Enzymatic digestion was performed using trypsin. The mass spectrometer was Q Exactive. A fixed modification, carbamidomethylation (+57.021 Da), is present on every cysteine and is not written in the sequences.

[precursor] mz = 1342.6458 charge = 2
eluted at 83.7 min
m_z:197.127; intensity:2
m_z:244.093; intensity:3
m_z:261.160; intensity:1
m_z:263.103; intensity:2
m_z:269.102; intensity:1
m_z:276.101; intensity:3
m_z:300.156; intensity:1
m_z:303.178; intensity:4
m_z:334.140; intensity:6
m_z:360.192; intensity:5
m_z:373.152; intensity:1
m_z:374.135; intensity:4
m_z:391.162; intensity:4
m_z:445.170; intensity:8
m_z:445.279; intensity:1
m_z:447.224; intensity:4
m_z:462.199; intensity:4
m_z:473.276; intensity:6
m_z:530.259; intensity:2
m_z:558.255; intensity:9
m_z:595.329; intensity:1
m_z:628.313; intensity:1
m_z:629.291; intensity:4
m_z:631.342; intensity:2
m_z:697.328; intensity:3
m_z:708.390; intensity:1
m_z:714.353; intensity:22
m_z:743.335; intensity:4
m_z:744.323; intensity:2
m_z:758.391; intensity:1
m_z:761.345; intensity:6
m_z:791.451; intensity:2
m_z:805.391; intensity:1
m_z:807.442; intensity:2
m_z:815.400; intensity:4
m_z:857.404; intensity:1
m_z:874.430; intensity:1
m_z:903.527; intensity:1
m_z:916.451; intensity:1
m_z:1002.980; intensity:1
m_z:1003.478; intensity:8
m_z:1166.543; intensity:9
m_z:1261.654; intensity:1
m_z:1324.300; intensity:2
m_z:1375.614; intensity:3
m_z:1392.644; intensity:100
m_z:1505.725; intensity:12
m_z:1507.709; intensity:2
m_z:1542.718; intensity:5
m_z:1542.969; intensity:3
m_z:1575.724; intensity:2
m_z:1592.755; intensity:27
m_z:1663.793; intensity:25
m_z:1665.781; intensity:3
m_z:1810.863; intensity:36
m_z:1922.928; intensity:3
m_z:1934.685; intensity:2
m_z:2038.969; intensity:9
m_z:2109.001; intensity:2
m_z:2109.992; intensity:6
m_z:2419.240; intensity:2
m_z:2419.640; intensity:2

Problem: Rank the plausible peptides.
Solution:
- QDFALADIFASLPEYSTTPANEQR | 0.99

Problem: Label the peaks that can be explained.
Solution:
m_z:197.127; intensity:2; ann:unknown
m_z:244.093; intensity:3; ann:b2
m_z:261.160; intensity:1; ann:int. IF
m_z:263.103; intensity:2; ann:int. DF
m_z:269.102; intensity:1; ann:unknown
m_z:276.101; intensity:3; ann:unknown
m_z:300.156; intensity:1; ann:int. LAD
m_z:303.178; intensity:4; ann:y2
m_z:334.140; intensity:6; ann:int. DFA
m_z:360.192; intensity:5; ann:unknown
m_z:373.152; intensity:1; ann:b3-H2O
m_z:374.135; intensity:4; ann:b3-NH3
m_z:391.162; intensity:4; ann:b3
m_z:445.170; intensity:8; ann:b4-NH3
m_z:445.279; intensity:1; ann:unknown
m_z:447.224; intensity:4; ann:int. DFAL
m_z:462.199; intensity:4; ann:b4
m_z:473.276; intensity:6; ann:unknown
m_z:530.259; intensity:2; ann:unknown
m_z:558.255; intensity:9; ann:b5-NH3
m_z:595.329; intensity:1; ann:unknown
m_z:628.313; intensity:1; ann:b6-H2O
m_z:629.291; intensity:4; ann:b6-NH3
m_z:631.342; intensity:2; ann:unknown
m_z:697.328; intensity:3; ann:y6-NH3
m_z:708.390; intensity:1; ann:unknown
m_z:714.353; intensity:22; ann:y6
m_z:743.335; intensity:4; ann:b7-H2O
m_z:744.323; intensity:2; ann:b7-NH3
m_z:758.391; intensity:1; ann:unknown
m_z:761.345; intensity:6; ann:b7
m_z:791.451; intensity:2; ann:unknown
m_z:805.391; intensity:1; ann:unknown
m_z:807.442; intensity:2; ann:unknown
m_z:815.400; intensity:4; ann:y7
m_z:857.404; intensity:1; ann:b8-NH3
m_z:874.430; intensity:1; ann:b8
m_z:903.527; intensity:1; ann:unknown
m_z:916.451; intensity:1; ann:y8
m_z:1002.980; intensity:1; ann:unknown
m_z:1003.478; intensity:8; ann:y9
m_z:1166.543; intensity:9; ann:y10
m_z:1261.654; intensity:1; ann:unknown
m_z:1324.300; intensity:2; ann:unknown
m_z:1375.614; intensity:3; ann:y12-NH3
m_z:1392.644; intensity:100; ann:y12
m_z:1505.725; intensity:12; ann:y13
m_z:1507.709; intensity:2; ann:unknown
m_z:1542.718; intensity:5; ann:unknown
m_z:1542.969; intensity:3; ann:unknown
m_z:1575.724; intensity:2; ann:y14-NH3
m_z:1592.755; intensity:27; ann:y14
m_z:1663.793; intensity:25; ann:y15
m_z:1665.781; intensity:3; ann:unknown
m_z:1810.863; intensity:36; ann:y16
m_z:1922.928; intensity:3; ann:unknown
m_z:1934.685; intensity:2; ann:unknown
m_z:2038.969; intensity:9; ann:y18
m_z:2109.001; intensity:2; ann:unknown
m_z:2109.992; intensity:6; ann:y19
m_z:2419.240; intensity:2; ann:unknown
m_z:2419.640; intensity:2; ann:unknown

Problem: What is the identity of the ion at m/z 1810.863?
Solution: Ion y16 is the peak at m/z 1810.863: the last 16 residues (FASLPEYSTTPANEQR), charge 1+.

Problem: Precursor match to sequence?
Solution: The expected m/z is 1342.6456, making the error +0.2 ppm.

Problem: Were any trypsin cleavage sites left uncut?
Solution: There are none.

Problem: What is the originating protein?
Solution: Phosphoglucomutase (FUT82_03595, A0AAE6IRY7, Treponema phagedenis), residues 479 to 502 (shared; other genes: 1).